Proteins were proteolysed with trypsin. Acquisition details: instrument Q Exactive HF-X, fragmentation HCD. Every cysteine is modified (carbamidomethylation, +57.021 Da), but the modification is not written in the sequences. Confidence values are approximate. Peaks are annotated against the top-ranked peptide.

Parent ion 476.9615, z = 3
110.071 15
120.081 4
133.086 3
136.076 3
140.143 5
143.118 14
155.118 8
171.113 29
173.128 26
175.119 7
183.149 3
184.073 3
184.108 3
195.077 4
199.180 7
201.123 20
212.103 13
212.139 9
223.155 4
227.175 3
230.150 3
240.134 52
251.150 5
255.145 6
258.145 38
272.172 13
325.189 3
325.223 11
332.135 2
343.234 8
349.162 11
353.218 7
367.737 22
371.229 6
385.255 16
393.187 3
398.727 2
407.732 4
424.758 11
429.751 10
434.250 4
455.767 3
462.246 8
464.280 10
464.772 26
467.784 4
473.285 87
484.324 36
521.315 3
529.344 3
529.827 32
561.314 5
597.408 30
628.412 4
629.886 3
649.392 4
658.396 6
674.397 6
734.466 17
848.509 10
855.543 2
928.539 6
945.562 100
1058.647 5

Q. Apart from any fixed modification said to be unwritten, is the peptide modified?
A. None to report.

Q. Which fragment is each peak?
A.
m/z 110.071: H immonium
m/z 143.118: a2
m/z 171.113: b2
m/z 173.128: internal SI-CO
m/z 175.119: y1
m/z 184.108: internal PN-CO
m/z 199.180: internal II-CO
m/z 201.123: internal SI
m/z 212.103: internal PN
m/z 223.155: internal HL-CO
m/z 227.175: internal II
m/z 230.150: a3
m/z 240.134: b3-H2O
m/z 251.150: internal HL
m/z 255.145: y2-NH3
m/z 258.145: b3
m/z 272.172: y2
m/z 325.189: internal IPN
m/z 343.234: a4
m/z 349.162: internal PNH
m/z 353.218: b4-H2O
m/z 367.737: y6²⁺
m/z 371.229: b4
m/z 385.255: y3
m/z 407.732: b8-H2O²⁺
m/z 424.758: y7²⁺
m/z 462.246: internal IPNH
m/z 484.324: y4
m/z 521.315: y9-NH3²⁺
m/z 529.827: y9²⁺
m/z 561.314: internal PNHLV
m/z 597.408: y5
m/z 629.886: y11²⁺
m/z 649.392: y12-H2O²⁺
m/z 658.396: y12²⁺
m/z 674.397: internal PNHLVL
m/z 734.466: y6
m/z 848.509: y7
m/z 1058.647: y9

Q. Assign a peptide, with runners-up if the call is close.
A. {"LGSIIPNHLVLPR": "99%"}

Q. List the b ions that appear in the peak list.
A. b2, b3 and b4.

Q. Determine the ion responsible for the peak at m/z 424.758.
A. m/z: 424.758 | Ion: y7²⁺ | Description: the last 7 residues (NHLVLPR), charge 2+